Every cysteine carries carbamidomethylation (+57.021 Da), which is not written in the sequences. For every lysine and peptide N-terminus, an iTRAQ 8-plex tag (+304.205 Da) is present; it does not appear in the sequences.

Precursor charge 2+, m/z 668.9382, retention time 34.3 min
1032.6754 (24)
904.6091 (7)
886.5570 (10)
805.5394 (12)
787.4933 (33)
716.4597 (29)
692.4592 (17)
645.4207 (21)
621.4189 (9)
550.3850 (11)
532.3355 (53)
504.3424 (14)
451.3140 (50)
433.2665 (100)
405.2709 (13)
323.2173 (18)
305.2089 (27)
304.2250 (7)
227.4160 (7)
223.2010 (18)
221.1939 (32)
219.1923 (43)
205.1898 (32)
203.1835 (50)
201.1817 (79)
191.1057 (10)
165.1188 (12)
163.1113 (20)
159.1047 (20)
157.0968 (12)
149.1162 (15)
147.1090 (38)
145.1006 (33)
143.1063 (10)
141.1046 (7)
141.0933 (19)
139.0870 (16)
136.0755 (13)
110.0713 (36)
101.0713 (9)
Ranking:
1) QVIAAVK (confident, 99%)
Theoretical neutral mass: 1335.8699 Da
Precursor error: -6.1 ppm
Protein's organism: Capra hircus
Stretches of unproven order: none
Interpreted peaks: b1 (433.27) | b2 (532.34) | y1 (451.31) | b5 (787.49) | b4 (716.46) | tag ion (305.21) | b3 (645.42) | y4 (692.46) | a2 (504.34) | a1 (405.27) | y5 (805.54) | y2 (550.39) | b6 (886.56) | immonium Q (101.07) | y3 (621.42) | y6 (904.61)

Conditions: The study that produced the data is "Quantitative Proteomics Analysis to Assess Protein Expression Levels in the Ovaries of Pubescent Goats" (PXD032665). Species sampled: Capra hircus. The sample: strain: Anhui white goat; material: ovary; itraq mix: prepubertal and pubertal ovaries. enzyme=trypsin. Spectra from Q Exactive HF.